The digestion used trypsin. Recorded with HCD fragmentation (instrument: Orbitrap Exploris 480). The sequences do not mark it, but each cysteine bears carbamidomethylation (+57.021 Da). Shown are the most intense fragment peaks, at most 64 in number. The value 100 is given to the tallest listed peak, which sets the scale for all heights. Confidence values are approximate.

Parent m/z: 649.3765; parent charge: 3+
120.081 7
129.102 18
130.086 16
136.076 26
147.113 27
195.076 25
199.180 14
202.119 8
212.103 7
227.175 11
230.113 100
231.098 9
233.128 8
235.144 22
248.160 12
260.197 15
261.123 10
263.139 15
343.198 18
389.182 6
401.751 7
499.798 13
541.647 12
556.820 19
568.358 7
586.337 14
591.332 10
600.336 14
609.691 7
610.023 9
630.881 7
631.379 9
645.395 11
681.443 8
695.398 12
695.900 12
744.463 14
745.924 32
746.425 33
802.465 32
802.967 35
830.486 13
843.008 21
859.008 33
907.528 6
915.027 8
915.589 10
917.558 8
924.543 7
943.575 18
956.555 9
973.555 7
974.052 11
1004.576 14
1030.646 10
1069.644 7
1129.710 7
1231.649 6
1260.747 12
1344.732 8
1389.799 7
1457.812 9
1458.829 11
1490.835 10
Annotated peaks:
y1-18 129.102
y1-17 130.086
immonium Y 136.076
y1 147.113
internal LL-28 199.180
a2 202.119
b2-18 212.103
internal LL 227.175
b2 230.113
internal TE 231.098
internal PY-28 233.128
y2 260.197
internal PY 261.123
b3 343.198
internal PYQ 389.182
y10^2 630.881
y10^2 iso1 631.379
y11^2 695.398
y11^2 iso1 695.900
y12^2 745.924
y12^2 iso1 746.425
y13^2 802.465
y13^2 iso1 802.967
y14^2 859.008
y7 917.558
p^2 973.555
p^2 iso1 974.052
y8 1030.646
y9 1129.710
y10 1260.747
y11 1389.799
y12 1490.835
Best hit: TQLLTEMVLRLPYQIK [0.99]
Modified residues: none; Formula: C89H152N22O24S; Theoretical neutral mass: 1945.1071 Da; Explained intensity: 60%; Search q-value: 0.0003; Precursor neutral mass: 1945.108 Da; Residues whose order the peaks leave open: T1-Q2, R10-Q14